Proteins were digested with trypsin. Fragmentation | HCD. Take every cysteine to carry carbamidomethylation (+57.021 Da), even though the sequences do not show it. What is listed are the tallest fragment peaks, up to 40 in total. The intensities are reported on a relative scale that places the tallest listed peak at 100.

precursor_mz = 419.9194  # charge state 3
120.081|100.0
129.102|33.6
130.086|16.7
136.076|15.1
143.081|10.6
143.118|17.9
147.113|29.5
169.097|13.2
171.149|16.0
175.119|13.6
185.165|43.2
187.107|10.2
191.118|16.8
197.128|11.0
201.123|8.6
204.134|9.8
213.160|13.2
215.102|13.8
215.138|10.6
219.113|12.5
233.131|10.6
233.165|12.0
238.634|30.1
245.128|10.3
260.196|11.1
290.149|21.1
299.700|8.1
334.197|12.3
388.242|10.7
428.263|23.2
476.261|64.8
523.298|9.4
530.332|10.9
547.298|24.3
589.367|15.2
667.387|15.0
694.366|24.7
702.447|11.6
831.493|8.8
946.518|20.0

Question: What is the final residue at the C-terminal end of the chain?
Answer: Lysine, K.

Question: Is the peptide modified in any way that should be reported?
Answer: No, none to report.

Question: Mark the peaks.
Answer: y1-H2O (129.102); y1-NH3 (130.086); y1 (147.113); a2 (185.165); b2 (213.160); y9++ (523.298); y5 (589.367); y6 (702.447); y7 (831.493); y8 (946.518)

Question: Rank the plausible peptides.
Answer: IVVDELSNLKK, almost certain, 99%
Another precursor seems to contribute: AAFAPFGR (2+, m/z 418.72): b2 (143.081); y1 (175.119); b3 (290.149); y4 (476.261); y5 (547.298); y6 (694.366)